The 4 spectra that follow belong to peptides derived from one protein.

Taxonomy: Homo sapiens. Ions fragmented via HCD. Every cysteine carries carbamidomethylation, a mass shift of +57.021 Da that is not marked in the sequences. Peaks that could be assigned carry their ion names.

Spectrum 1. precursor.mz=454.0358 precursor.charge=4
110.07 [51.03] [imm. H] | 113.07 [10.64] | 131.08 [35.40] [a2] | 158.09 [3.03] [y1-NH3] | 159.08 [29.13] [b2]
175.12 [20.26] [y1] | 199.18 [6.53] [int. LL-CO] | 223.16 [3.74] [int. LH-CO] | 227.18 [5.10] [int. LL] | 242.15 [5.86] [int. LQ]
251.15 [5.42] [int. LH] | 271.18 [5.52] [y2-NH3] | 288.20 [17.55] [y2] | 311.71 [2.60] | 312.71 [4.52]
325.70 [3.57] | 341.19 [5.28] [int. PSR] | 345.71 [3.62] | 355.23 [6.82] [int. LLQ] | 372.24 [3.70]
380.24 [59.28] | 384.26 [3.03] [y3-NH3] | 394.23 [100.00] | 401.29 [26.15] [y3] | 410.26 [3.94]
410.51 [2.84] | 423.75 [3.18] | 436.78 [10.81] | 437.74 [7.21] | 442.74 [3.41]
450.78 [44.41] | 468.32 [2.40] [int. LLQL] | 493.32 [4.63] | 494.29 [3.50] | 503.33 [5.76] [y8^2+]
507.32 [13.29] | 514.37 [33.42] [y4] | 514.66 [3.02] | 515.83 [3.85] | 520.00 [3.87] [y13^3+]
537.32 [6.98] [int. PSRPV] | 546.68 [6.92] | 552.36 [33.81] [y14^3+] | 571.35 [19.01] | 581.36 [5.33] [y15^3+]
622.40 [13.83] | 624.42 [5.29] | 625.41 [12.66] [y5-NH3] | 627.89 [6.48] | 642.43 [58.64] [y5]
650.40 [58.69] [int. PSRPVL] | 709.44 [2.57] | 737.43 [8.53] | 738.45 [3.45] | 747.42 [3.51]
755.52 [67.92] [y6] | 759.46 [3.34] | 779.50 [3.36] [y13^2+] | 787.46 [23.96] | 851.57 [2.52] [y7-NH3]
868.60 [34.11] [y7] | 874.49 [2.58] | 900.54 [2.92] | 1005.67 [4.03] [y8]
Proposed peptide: ASPSRPVLHLLQLLLR - confident, 99%

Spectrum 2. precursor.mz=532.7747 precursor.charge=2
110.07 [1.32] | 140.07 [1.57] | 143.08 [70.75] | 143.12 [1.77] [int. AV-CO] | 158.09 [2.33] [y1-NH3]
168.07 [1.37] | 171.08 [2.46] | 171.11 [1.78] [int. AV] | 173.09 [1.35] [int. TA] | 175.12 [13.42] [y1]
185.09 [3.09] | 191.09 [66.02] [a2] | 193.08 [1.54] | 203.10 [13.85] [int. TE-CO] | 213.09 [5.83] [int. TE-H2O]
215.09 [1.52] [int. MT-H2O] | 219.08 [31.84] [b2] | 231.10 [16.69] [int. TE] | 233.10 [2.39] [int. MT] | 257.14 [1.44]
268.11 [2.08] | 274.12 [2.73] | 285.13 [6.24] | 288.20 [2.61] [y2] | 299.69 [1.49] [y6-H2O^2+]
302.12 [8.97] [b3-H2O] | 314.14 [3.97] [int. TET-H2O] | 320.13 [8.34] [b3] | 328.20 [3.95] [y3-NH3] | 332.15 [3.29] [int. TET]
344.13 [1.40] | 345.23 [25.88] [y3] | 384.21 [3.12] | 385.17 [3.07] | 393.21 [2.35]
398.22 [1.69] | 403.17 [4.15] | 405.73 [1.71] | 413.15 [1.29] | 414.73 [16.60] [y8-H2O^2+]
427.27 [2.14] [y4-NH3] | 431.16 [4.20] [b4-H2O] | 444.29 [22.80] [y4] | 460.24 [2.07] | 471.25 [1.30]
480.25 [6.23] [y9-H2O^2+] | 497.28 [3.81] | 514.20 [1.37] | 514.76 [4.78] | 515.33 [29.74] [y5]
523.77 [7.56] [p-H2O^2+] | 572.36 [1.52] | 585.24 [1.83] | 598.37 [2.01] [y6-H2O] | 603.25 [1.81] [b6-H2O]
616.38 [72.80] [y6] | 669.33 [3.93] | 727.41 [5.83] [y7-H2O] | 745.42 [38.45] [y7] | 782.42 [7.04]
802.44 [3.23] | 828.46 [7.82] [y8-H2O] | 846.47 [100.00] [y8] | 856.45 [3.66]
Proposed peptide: SMTETAVGIR - confident, 99%

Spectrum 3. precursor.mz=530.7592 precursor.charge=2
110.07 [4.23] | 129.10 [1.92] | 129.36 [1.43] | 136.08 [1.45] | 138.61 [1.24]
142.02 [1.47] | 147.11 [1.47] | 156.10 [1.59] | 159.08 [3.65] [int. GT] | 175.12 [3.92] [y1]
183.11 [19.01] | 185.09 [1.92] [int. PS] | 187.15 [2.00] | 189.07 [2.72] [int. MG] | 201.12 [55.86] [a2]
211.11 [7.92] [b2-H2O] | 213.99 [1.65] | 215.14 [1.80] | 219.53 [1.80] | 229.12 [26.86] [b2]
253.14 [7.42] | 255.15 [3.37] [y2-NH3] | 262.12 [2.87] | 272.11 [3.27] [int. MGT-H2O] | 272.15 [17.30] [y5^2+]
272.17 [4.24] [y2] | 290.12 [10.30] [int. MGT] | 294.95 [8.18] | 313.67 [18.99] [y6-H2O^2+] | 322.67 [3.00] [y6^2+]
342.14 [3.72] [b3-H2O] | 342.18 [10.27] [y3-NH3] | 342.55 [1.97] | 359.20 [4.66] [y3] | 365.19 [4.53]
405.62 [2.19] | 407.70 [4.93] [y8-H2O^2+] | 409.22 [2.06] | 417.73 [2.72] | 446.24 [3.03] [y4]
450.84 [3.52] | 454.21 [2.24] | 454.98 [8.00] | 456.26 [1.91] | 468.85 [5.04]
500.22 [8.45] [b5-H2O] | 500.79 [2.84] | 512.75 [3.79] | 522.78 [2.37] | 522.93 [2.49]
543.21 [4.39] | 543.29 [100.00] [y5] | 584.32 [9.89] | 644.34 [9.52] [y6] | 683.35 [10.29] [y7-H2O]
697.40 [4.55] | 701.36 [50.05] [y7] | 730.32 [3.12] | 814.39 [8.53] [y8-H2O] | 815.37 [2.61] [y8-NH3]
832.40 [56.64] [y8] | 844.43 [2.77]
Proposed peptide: EVMGTPSSPR - confident, 99%

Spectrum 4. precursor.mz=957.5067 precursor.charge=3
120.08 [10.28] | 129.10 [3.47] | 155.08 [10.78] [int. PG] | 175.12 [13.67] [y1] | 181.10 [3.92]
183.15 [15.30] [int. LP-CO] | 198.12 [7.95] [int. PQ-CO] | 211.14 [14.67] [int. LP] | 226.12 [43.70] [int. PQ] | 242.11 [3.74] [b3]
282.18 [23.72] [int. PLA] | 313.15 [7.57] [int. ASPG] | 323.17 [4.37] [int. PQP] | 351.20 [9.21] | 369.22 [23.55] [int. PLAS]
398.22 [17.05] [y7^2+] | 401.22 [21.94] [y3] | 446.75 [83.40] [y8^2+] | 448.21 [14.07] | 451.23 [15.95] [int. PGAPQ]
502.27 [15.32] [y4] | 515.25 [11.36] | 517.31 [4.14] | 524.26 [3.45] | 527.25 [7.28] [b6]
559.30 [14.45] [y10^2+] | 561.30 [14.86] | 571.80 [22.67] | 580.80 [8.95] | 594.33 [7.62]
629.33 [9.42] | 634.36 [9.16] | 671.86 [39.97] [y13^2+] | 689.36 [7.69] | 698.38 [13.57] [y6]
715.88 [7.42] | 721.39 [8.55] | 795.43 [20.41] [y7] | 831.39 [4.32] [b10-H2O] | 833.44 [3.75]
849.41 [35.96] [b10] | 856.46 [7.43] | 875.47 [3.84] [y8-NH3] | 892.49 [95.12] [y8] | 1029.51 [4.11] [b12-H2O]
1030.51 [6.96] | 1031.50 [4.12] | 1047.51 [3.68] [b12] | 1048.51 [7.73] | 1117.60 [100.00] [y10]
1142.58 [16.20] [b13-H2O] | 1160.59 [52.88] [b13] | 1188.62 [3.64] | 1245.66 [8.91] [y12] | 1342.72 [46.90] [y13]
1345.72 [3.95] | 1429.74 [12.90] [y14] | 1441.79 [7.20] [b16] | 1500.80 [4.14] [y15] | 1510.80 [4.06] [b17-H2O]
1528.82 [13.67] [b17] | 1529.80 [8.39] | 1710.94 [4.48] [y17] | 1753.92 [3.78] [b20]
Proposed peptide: SPGPSTPPGAPTLPLASPGAPQPPPVTPER - confident, 99%

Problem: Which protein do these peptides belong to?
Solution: von Willebrand factor C and EGF domain-containing protein (VWCE, Q96DN2).

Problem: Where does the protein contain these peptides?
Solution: SMTETAVGIR (130-139), EVMGTPSSPR (363-372), ASPSRPVLHLLQLLLR (789-804), SPGPSTPPGAPTLPLASPGAPQPPPVTPER (845-874).

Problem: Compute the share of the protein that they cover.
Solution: covered=66; length=955 residues; coverage=7%